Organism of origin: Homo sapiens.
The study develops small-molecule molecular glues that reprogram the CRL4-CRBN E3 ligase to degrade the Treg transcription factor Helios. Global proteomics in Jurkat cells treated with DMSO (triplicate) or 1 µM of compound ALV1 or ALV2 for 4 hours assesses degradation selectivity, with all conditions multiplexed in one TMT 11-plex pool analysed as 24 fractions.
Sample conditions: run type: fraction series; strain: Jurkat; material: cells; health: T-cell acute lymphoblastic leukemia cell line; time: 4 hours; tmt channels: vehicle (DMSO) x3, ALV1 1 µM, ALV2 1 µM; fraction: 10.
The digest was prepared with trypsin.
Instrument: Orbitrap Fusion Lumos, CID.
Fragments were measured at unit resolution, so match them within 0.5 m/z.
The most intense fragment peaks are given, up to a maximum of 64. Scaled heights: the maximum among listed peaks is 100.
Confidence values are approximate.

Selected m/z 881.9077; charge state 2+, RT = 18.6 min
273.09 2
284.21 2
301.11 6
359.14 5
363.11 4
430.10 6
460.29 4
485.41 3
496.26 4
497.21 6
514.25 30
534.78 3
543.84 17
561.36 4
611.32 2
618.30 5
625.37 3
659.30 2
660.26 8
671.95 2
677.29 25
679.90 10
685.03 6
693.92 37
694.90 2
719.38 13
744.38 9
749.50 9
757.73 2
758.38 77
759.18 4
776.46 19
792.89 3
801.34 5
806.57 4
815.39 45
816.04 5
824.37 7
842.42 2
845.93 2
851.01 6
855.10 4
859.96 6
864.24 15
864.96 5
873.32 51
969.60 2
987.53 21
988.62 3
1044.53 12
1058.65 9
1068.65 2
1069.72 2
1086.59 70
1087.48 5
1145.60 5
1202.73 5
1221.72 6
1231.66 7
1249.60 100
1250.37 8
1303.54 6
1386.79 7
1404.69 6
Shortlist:
#1 [TMT6plex]-ETTGTGPNVYHEND [near certain, 99%]
Mods: a TMT 6/10/11-plex tag on the N-terminus; Monoisotopic mass: 1761.8009 Da; Precursor error: -0.0 ppm; Explained intensity: 68%; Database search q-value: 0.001; Organism: Homo sapiens; Precursor neutral mass: 1761.801 Da
Assignments: 514.25: y4 | 677.29: y5 | 1044.53: y9 | 1145.60: y10 | 1303.54: y12 | 1404.69: y13 | 460.29: b2 | 561.36: b3 | 618.30: b4 | 719.38: b5 | 1086.59: b9 | 1249.60: b10 | 1386.79: b11 | 815.39: b13++ | 496.26: y4-H2O | 497.21: y4-NH3 | 659.30: y5-H2O | 660.26: y5-NH3 | 1068.65: b9-H2O | 1231.66: b10-H2O | 749.50: b12-H2O++ | 1058.65: a9 | 1221.72: a10 | 693.92: b11++ or y13-H2O++ | 776.46: b6 or y6 | 987.53: b8 or y8 | 873.32: precursor-H2O++ | 1087.48: b9 13C